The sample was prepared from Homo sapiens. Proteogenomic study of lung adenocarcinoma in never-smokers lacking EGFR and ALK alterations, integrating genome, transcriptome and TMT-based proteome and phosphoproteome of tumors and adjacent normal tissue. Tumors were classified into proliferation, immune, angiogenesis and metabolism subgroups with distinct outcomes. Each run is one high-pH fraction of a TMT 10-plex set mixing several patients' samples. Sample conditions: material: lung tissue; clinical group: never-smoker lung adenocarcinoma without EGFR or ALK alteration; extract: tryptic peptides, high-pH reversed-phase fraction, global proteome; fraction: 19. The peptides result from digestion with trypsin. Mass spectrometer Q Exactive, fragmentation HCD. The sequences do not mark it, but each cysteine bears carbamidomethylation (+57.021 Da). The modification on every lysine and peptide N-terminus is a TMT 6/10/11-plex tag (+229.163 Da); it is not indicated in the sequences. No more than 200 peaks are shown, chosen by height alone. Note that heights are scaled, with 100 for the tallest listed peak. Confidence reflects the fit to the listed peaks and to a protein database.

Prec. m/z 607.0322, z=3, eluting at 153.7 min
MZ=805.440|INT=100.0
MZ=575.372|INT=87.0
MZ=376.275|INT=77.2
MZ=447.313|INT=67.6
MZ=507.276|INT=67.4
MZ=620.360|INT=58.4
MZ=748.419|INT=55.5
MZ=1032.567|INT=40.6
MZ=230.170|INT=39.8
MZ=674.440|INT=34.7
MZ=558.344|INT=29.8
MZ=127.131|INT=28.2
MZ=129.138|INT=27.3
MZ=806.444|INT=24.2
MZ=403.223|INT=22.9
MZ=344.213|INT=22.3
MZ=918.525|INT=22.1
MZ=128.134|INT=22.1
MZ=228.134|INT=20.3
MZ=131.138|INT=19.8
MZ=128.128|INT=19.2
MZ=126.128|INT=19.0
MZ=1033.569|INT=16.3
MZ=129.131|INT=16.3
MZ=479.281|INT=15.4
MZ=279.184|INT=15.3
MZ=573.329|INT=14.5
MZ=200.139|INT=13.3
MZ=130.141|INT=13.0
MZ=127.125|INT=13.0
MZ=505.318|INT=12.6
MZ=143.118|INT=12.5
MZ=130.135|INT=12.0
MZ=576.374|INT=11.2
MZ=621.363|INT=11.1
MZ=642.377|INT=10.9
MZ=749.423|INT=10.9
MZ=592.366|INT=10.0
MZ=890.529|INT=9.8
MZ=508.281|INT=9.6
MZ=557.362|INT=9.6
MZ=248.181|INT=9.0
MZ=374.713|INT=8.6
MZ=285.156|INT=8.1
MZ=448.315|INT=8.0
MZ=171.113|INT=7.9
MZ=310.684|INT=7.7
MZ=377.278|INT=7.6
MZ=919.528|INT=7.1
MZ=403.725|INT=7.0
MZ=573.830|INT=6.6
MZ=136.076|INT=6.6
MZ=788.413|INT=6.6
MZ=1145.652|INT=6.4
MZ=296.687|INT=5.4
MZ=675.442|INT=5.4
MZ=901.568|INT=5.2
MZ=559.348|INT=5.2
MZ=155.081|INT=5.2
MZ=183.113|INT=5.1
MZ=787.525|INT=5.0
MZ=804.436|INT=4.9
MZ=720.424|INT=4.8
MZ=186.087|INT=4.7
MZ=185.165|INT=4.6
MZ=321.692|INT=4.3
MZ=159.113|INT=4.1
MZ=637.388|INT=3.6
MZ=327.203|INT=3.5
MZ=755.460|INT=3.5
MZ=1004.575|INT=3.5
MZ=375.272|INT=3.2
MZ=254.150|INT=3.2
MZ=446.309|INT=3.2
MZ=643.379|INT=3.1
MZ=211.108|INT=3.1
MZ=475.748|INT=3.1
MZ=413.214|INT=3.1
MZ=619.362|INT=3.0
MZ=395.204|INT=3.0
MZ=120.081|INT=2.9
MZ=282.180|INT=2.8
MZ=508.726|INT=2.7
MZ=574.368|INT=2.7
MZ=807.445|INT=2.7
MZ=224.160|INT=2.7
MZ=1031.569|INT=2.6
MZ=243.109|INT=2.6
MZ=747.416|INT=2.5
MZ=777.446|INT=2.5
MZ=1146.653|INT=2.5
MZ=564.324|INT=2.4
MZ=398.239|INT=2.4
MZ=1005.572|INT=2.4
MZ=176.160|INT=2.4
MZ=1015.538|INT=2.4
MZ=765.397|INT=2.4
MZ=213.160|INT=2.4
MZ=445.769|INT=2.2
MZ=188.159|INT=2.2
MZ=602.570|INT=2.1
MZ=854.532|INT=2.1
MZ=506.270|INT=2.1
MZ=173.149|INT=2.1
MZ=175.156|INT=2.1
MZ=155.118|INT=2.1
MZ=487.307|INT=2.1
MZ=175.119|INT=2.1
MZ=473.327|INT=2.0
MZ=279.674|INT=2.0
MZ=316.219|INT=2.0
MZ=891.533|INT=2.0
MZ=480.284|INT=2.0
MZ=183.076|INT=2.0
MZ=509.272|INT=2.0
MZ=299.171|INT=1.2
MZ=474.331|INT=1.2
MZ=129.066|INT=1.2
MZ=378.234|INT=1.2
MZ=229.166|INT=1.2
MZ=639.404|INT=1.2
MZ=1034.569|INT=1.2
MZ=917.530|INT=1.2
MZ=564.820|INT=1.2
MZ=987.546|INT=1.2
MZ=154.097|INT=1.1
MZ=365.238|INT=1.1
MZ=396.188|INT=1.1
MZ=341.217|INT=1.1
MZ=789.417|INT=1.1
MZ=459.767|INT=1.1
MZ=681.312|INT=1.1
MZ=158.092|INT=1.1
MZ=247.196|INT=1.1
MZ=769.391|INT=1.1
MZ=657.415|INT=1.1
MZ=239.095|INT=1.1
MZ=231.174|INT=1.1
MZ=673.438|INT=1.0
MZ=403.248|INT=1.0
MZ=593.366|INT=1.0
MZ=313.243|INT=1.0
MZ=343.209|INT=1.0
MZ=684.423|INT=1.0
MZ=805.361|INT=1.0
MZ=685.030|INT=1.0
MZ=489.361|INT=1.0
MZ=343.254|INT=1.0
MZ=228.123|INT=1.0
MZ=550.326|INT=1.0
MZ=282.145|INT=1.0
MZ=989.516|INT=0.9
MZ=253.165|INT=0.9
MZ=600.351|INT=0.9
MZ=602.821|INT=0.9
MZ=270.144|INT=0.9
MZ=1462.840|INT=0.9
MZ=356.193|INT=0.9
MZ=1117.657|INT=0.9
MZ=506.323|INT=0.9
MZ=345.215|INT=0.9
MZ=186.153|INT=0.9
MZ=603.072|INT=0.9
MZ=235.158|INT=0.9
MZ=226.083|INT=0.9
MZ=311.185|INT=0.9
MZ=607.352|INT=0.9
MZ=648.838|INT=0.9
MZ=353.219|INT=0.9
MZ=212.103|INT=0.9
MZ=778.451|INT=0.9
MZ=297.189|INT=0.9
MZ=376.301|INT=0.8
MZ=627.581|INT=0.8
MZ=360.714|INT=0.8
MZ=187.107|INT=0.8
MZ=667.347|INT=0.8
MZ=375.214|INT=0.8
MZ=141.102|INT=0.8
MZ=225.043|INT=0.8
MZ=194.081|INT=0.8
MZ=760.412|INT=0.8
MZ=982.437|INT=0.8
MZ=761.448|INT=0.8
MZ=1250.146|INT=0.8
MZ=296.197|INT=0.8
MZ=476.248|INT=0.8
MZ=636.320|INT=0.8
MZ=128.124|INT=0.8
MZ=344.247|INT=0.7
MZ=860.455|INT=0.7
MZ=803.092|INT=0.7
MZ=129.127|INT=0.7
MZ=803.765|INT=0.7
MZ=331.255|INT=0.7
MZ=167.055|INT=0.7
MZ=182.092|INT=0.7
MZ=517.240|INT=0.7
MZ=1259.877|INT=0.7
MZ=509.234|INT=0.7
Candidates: {"NYIQGINLVQAK": "near certain"}
Elemental formula: C77[13C]8H141N19[15N]2O22
Bonds covered: 11 of 11
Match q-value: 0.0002
Residues the ladder does not order: none
Ions assigned:
126.13	reporter ion
127.13	reporter ion
127.13	reporter ion
128.12	reporter ion
128.13	reporter ion
128.13	reporter ion
129.13	reporter ion
129.13	reporter ion
129.14	reporter ion
130.14	reporter ion
130.14	reporter ion
131.14	reporter ion
136.08	immonium Y
143.12	internal GI-CO
158.09	internal QG-CO
171.11	internal GI
185.17	internal LV-CO
186.09	internal QG
200.14	internal IN-CO
213.16	internal LV
224.16	y2++
228.13	internal IN
230.17	tag ion
231.17	tag ion 13C
279.67	y3-NH3++
285.16	internal GIN
299.17	internal IQG
316.22	a1
327.20	internal NLV
341.22	internal INL
344.21	b1
345.22	b1 13C
376.28	y1
377.28	y1 13C
398.24	internal GINL
413.21	internal QGIN
447.31	y2
448.32	y2 13C
479.28	a2
480.28	a2 13C
507.28	b2
508.28	b2 13C
557.36	y3-H2O
558.34	y3-NH3
559.35	y3-NH3 13C
575.37	y3
576.37	y3 13C
592.37	a3
593.37	a3 13C
620.36	b3
621.36	b3 13C
657.42	y4-NH3
674.44	y4
675.44	y4 13C
720.42	a4
748.42	b4
749.42	b4 13C
777.45	a5
778.45	a5 13C
787.53	y5
788.41	b5-NH3
789.42	b5-NH3 13C
805.44	b5
806.44	b5 13C
807.45	b5 13C2
890.53	a6
891.53	a6 13C
901.57	y6
918.53	b6
919.53	b6 13C
1004.58	a7
1005.57	a7 13C
1015.54	b7-NH3
1032.57	b7
1033.57	b7 13C
1034.57	b7 13C2
1117.66	a8
1145.65	b8
1146.65	b8 13C